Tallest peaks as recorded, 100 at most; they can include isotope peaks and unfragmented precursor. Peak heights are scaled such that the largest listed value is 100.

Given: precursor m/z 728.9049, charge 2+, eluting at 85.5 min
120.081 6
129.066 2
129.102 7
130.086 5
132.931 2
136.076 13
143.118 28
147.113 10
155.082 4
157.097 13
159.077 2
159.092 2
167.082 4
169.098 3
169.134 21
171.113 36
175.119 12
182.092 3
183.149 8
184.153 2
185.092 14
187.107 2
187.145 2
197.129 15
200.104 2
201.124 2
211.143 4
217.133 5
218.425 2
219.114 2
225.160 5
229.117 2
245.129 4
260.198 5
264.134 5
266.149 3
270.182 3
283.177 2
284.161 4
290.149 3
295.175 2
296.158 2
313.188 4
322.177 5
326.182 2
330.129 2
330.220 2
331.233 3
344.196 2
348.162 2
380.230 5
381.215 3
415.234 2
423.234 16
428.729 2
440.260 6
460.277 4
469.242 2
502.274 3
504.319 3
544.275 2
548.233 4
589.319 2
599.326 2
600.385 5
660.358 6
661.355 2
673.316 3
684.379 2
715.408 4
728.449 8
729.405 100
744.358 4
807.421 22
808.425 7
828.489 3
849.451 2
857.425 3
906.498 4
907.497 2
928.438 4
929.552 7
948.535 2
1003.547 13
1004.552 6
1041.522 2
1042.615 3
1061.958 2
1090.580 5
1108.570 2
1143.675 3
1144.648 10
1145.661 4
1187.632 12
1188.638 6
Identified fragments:
147.113: y1 +K
260.198: y2 +I
331.233: y3 +A
460.277: y4 +E
589.319: y5 +E
660.358: y6 +A
807.421: y7 +F
906.498: y8 +V
1003.547: y9 +P
502.274: y9^2
1090.580: y10 +S
1187.632: y11 +P
171.113: b2 +AV
270.182: b3 +V
129.102: y1-H2O
130.086: y1-NH3
684.379: y13-H2O^2
1108.570: b11-H2O
143.118: a2
266.149: VPS-H2O internal
284.161: VPS internal
330.129: AEE internal
344.196: PVF internal
381.215: VPSP internal
415.234: PVFA internal
544.275: PVFAE internal
673.316: PVFAEE internal
120.081: imm. F
808.425: y7 M+1
907.497: y8 M+1
1004.552: y9 M+1
1188.638: y11 M+1
Putative peptide: AVVPSPVFAEEAIK 99%
Molecular formula: C68H109N15O20 | Share of listed intensity explained: 36% | Backbone bonds with an ion: 12 of 13 | Taxon: Aspergillus fumigatus | Measured neutral mass: 1455.795 Da
Probably co-isolated: AGGETLTLDQLALR, charge 2, m/z 729.40; its peaks: b2 129.066, y1 175.119, y5 600.385, y6 715.408, y7 828.489, y10 1143.675

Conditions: The sample was sourced from Aspergillus fumigatus CEA10. Experimental condition: strain: CEA10; extract: SDS buffer extract. enzyme=trypsin. Analysis was carried out on Q Exactive HF.